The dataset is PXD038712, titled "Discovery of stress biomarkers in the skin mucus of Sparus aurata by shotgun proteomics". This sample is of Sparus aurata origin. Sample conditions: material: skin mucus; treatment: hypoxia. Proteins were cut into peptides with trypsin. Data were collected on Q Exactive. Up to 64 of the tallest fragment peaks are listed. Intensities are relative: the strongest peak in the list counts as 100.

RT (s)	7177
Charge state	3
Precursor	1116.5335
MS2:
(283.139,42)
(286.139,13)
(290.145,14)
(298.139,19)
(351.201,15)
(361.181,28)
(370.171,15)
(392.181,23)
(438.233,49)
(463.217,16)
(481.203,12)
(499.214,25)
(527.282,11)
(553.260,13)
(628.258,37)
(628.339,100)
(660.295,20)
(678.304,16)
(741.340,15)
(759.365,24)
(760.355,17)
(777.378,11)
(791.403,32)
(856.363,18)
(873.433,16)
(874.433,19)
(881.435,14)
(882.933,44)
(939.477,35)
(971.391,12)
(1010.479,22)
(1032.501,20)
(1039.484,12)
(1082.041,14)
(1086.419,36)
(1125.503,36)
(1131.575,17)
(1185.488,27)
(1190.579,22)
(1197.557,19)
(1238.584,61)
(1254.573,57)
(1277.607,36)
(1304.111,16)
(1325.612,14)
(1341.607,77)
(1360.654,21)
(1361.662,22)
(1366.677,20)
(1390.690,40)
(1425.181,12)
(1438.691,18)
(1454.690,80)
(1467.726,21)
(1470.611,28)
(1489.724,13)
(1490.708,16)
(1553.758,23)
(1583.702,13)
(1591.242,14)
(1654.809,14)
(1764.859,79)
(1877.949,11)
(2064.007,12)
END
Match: PANSEELDDDVVADLPAETKLDESQIDSGFK, probability 0.90
Mods: none | Formula: C142H223N35O58 | Calculated mass: 3346.5576 Da | Error: +6.3 ppm | Matched intensity: 56% | Bonds covered: 22 of 30 | Neutral mass: 3346.579 Da
Marked peaks: 1764.859 is y16, 1341.607 is b25++, 1238.584 is y11, 438.233 is y4, 882.933 is y16++, 283.139 is b3, 628.258 is b6, 1125.503 is y10, 1086.419 is b10, 939.477 is y17++, 1470.611 is b14, 1185.488 is b11, 499.214 is b5, 1010.479 is y9, 1360.654 is y25++, 1467.726 is y13, 1032.501 is y19++, 1366.677 is y12, 298.139 is internal PAE, 856.363 is b8, 1131.575 is y21++, 1304.111 is y24++, 741.340 is b7, 351.201 is y3, 370.171 is b4, 881.435 is y8, 1082.041 is y20++, 286.139 is internal VAD, 1583.702 is b15, 553.260 is y5, 1425.181 is y26++, 2064.007 is y19, 481.203 is b5-H2O, 971.391 is b9, 777.378 is y7-NH3, 527.282 is internal PAETK, 1877.949 is y17